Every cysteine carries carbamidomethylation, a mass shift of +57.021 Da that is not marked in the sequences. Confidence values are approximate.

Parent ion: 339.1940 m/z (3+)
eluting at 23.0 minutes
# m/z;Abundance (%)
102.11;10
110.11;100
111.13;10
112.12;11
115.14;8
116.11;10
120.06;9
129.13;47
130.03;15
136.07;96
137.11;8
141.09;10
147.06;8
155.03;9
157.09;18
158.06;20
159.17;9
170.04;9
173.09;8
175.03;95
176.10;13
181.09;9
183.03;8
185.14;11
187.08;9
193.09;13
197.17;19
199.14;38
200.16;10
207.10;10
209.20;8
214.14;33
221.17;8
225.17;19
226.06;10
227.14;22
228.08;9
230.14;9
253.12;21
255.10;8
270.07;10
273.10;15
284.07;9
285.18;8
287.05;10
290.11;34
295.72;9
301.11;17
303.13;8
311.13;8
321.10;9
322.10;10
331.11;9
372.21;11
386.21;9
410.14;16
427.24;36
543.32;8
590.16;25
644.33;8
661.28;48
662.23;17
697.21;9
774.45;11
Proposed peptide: KLLAYHDR 0.99
Modifications: none; Monoisotopic mass: 1014.5611 Da; Mass error: -0.9 ppm; Bonds covered: 6 of 7; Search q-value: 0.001; Protein: Phosphoribosylformylglycinamidine synthase (purL, Q8XA46); Organism: Escherichia coli; Observed mass: 1014.560 Da
Assignments:
- 110.11: imm. H
- 136.07: imm. Y
- 157.09: y1-H2O
- 158.06: y1-NH3
- 175.03: y1
- 214.14: a2 or b4 2+
- 221.17: y5 3+
- 225.17: b2-NH3
- 273.10: y2-NH3
- 290.11: y2
- 331.11: y5 2+
- 410.14: y3-NH3
- 427.24: y3
- 590.16: y4
- 661.28: y5
- 662.23: y5 iso1
- 774.45: y6

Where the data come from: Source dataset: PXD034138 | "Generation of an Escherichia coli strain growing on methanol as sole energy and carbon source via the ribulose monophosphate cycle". This sample is of Escherichia coli origin. Recorded for this sample: material: cells. Digestion protease: trypsin. Tandem mass spectra were obtained on Orbitrap Fusion Lumos. Low-resolution MS/MS; allow 0.5 m/z on fragment masses.